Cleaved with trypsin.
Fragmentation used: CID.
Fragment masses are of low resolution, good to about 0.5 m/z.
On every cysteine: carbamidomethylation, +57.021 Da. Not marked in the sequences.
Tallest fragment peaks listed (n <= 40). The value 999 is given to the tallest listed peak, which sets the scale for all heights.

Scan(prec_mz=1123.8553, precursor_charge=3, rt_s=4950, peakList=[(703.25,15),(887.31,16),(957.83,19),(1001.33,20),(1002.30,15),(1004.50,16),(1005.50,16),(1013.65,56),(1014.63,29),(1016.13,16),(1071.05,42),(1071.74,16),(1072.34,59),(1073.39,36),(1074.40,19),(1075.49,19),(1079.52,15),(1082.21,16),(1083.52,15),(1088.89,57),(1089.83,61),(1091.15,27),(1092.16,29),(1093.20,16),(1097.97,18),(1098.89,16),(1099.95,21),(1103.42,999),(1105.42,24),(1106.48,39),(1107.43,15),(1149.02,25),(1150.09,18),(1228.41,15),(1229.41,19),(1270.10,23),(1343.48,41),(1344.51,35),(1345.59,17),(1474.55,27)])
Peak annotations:
y26³⁺ 1001.33
b18²⁺ 1071.05
b20²⁺ 1149.02
y20-H2O²⁺ 1103.42
Best candidate: VGPDTERIYDDDFFQNLDGVAN(+0.98)ALDNIDAR, 0.30 / VGPDTERIYDDDFFQN(+0.98)LDGVANALDNIDAR, 0.10 / VGPDTERIYDDDFFQ(+0.98)NLDGVANALDNIDAR, 0.05 / another sequence or form, 0.55